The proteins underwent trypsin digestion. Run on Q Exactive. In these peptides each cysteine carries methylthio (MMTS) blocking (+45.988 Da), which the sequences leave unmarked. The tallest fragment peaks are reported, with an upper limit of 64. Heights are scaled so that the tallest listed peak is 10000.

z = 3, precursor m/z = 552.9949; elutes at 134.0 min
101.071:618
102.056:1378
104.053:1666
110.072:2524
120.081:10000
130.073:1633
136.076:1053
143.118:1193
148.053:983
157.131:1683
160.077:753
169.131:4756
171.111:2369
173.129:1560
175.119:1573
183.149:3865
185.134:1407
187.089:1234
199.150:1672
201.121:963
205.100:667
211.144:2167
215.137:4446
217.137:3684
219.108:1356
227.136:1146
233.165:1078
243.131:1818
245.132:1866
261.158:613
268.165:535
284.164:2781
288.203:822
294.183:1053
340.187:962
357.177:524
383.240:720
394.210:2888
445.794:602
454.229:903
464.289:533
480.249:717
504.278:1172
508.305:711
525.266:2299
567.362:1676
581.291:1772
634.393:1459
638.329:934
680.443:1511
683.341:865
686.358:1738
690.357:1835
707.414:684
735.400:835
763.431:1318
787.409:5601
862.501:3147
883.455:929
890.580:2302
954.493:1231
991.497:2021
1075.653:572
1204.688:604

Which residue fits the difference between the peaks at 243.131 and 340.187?
The separation is 97.056, consistent with proline (P) at residue mass 97.053.

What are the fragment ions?
- y3, 383.240
- y5, 567.362
- y6, 680.443
- y8, 890.580
- y8++, 445.794
- y10, 1075.653
- y11, 1204.688
- b2, 243.131
- b3, 340.187
- y14-H2O++, 763.431
- a2, 215.137
- imm E, 102.056
- imm H, 110.072

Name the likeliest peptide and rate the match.
LEPLENAPLLALVHK
Estimated probability: 0.99
Alternative assignments: n/a

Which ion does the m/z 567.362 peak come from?
The peak at m/z 567.362 belongs to y5, i.e. the last 5 residues (ALVHK), charge 1+.

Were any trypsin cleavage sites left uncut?
No, none.

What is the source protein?
E3 ubiquitin-protein ligase (TRIP12, A0A8V0ZV74), residues 1280 to 1294.

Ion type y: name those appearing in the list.
y3, y5, y6, y8, y10 and y11.